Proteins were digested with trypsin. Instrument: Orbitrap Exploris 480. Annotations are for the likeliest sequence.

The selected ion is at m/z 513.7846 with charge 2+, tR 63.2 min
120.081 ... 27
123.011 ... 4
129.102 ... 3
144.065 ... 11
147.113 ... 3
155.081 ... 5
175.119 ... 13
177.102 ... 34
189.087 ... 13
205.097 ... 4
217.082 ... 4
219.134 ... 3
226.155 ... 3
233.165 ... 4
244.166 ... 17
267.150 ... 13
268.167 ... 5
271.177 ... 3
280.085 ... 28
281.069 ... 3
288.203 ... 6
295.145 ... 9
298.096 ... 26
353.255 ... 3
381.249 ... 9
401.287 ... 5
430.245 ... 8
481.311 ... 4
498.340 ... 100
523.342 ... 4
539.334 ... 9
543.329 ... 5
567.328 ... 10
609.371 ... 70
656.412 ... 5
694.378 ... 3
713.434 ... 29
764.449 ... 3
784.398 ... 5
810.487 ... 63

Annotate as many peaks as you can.
ion	m/z
y1 +K	147.11
y2 +P	244.17
y3 +W	430.25
y4 +L	543.33
y5 +L	656.41
y6 +G	713.43
y7 +P	810.49
b2 +DT	217.08
y1-H2O	129.10
y2-H2O	226.16
a2	189.09
int. PGL	268.17
int. PGLL	381.25
int. PGLLW	567.33

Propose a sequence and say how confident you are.
DTPGLLWPK (almost certain, 98%)

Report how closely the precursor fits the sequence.
Theoretical m/z = 513.7846, thus error = +0.1 ppm.

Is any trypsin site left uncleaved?
None.

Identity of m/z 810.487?
It is y7 at m/z 810.487: the last 7 residues (PGLLWPK), charge 1+.

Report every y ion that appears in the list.
y1, y2, y3, y4, y5, y6 and y7.